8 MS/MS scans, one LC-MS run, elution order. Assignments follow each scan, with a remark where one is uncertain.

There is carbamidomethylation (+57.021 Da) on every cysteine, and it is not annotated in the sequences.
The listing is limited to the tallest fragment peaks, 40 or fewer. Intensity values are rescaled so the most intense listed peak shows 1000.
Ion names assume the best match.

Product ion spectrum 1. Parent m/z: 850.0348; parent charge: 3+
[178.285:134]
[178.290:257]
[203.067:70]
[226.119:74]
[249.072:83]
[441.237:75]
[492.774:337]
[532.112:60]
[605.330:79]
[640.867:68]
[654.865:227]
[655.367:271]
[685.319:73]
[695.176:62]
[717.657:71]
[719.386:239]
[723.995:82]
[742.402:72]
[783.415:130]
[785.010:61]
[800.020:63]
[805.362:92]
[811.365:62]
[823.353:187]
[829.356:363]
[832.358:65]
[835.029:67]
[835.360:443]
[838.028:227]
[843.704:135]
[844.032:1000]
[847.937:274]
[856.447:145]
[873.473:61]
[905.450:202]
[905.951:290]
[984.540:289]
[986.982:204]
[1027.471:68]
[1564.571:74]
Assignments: -
Top hit: unidentified

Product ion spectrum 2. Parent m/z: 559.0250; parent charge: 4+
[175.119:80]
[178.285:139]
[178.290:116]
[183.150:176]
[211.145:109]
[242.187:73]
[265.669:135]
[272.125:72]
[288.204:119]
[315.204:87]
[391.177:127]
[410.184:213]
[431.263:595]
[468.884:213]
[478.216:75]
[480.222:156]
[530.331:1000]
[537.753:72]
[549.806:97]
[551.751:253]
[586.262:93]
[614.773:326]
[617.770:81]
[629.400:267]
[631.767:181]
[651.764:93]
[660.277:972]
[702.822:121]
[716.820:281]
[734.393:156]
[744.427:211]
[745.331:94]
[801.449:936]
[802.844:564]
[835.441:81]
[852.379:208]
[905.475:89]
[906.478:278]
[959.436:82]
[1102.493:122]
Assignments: y1 = 175.119, y2 = 288.204, y3 = 431.263, y4 = 530.331, y4^2+ = 265.669, y5 = 629.400, y5^2+ = 315.204, y6 = 744.427, y7 = 801.449, b8 = 959.436, b8^2+ = 480.222, b9 = 1102.493, b9^2+ = 551.751, b10^2+ = 631.767, b11^2+ = 660.277, b12^2+ = 716.820, b12^3+ = 478.216, b13^2+ = 745.331, b14^2+ = 802.844, b15^2+ = 852.379, b11-17^2+ = 651.764, internal GDV = 272.125
Top hit: LHVHDENNE(+14.02)CGIGDVVE(+14.02)IR, fairly confident

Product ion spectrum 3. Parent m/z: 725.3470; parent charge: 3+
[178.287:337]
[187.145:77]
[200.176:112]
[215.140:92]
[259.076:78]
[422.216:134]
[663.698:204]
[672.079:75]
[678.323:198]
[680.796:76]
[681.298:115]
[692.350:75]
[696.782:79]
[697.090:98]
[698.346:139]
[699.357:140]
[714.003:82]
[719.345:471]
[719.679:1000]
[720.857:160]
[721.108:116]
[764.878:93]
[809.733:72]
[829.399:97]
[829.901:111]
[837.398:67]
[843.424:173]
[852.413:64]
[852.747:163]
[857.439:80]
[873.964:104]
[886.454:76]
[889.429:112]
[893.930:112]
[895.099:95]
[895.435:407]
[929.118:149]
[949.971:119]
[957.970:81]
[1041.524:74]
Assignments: y7 = 843.424, y7^2+ = 422.216, y9 = 1041.524, y12^2+ = 699.357, y13^2+ = 764.878, y14^2+ = 829.399, y16^2+ = 949.971, b2-17 = 259.076, prec-18^3+ = 719.345, prec-17^3+ = 719.679, y14^2+ iso1 = 829.901
Top hit: QM(+15.99)LQEMGRE(+14.02)PTPEELAER, doubtful; or QM(+15.99)LQEMGR(+14.02)EPTPEELAER, doubtful
Too few site-determining ions to place the modification firmly.

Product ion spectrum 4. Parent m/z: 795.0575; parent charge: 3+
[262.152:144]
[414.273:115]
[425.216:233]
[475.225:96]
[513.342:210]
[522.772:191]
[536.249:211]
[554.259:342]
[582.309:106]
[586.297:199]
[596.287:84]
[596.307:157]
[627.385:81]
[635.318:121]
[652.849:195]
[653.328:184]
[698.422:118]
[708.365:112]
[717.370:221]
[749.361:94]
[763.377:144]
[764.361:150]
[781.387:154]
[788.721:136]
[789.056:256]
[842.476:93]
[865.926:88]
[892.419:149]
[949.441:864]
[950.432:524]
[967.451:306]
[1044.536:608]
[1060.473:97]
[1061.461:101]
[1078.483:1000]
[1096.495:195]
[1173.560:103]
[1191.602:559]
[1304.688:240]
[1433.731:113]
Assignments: -
Top hit: no peptide assigned

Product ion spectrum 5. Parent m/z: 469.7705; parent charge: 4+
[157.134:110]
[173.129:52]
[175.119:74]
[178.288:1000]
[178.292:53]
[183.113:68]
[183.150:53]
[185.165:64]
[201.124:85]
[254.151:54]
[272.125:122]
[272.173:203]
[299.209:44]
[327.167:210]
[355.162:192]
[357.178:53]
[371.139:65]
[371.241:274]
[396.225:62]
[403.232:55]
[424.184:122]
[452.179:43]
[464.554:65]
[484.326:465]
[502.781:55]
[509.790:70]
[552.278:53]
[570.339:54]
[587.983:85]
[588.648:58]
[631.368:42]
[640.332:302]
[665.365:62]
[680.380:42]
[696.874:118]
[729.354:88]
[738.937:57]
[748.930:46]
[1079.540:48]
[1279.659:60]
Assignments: y1 = 175.119, y2 = 272.173, y3 = 371.241, y4 = 484.326, y5^2+ = 299.209, b2 = 201.124, b13 = 1279.659, b13^2+ = 640.332, b14^2+ = 696.874, b2-18 = 183.113, b3-18 = 254.151, a2 = 173.129, internal PGT(-18.01)AD = 424.184
Top hit: VTAEDVLKPGT(-18.01)ADILVPR, doubtful; or VTAED(-18.01)VLKPGTADILVPR, doubtful; or VTAEDVLKPGTAD(-18.01)ILVPR, doubtful; or VTAE(-18.01)DVLKPGTADILVPR, doubtful
Too few site-determining ions to place the modification firmly.

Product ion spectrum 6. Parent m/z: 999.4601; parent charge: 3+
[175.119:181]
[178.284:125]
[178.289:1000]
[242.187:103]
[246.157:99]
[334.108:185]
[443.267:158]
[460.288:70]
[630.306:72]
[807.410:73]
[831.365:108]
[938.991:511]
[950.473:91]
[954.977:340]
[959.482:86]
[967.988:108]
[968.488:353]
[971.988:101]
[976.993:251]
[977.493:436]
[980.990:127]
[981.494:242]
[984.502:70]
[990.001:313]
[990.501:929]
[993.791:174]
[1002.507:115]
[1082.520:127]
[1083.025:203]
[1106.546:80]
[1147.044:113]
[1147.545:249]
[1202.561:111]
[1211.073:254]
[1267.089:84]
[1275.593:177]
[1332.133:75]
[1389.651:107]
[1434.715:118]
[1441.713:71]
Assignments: -
Top hit: unassigned

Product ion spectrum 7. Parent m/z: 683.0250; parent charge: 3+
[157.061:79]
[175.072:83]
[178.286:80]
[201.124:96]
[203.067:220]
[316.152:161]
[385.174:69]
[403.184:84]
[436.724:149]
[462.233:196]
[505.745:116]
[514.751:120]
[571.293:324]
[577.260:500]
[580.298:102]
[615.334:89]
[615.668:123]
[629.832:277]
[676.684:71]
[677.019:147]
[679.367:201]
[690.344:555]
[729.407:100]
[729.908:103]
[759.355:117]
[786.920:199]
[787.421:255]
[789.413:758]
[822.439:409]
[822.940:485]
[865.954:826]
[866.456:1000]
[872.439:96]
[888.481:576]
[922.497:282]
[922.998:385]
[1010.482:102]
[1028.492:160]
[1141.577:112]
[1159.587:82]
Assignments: -
Top hit: no peptide assigned

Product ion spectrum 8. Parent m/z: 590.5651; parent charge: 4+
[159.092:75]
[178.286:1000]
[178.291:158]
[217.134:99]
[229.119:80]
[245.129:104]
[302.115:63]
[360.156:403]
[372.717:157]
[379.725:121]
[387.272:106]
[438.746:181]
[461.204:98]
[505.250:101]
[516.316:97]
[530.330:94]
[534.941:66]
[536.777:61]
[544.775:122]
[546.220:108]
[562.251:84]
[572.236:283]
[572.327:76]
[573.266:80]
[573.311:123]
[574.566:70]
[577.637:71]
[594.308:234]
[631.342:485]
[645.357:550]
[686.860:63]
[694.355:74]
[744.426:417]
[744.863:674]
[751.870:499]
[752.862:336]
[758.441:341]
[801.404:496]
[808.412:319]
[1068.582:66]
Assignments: -
Top hit: no reliable match

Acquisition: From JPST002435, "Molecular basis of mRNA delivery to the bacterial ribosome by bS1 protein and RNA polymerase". This one is from Escherichia coli. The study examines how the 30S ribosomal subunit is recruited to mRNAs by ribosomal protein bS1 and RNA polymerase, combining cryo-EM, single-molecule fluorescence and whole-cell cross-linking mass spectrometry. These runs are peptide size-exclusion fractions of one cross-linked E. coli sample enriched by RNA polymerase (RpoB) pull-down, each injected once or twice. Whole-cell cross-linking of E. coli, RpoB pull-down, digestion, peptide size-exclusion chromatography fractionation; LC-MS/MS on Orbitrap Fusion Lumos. Recorded for this sample: fraction: peptide SEC fraction 8. Enzyme: trypsin. Instrument: Orbitrap Fusion Lumos, HCD.